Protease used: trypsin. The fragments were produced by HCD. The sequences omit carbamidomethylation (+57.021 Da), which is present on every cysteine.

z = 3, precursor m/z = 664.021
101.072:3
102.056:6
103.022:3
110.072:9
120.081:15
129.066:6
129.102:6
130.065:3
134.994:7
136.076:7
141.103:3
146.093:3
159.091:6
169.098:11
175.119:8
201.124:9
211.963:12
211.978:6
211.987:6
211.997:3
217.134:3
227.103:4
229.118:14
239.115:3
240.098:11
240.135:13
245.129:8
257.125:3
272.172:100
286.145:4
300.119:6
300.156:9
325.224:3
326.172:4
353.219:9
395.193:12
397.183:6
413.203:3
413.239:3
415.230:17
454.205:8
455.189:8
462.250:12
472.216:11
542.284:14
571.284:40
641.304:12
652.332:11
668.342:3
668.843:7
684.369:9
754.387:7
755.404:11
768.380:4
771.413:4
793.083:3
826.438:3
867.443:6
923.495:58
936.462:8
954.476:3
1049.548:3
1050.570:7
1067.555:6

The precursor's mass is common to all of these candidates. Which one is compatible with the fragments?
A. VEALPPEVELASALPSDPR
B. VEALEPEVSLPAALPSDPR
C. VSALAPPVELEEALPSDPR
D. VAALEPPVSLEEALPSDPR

B (VEALEPEVSLPAALPSDPR). b and y ions with a match: 9 for A, 17 for B, 6 for C and 6 for D.

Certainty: confident, 99%
Assignments: 175.119 is y(1)+, 272.172 is y(2)+, 571.284 is y(5)+, 286.145 is y(5)++, 684.369 is y(6)+, 755.404 is y(7)+, 826.438 is y(8)+, 923.495 is y(9)+, 462.250 is y(9)++, 229.118 is b(2)+, 300.156 is b(3)+, 413.239 is b(4)+, 542.284 is b(5)+, 768.380 is b(7)+, 867.443 is b(8)+, 954.476 is b(9)+, 1067.555 is b(10)+, 936.462 is b(9)-H2O+, 1049.548 is b(10)-H2O+, 201.124 is a(2)+, 141.103 is int PA-CO, 169.098 is int PA, 227.103 is int EP, 240.135 is int PAA, 300.119 is int PSD, 326.172 is int PEV, 353.219 is int LPAA, 413.203 is int PEVS, 102.056 is imm(E)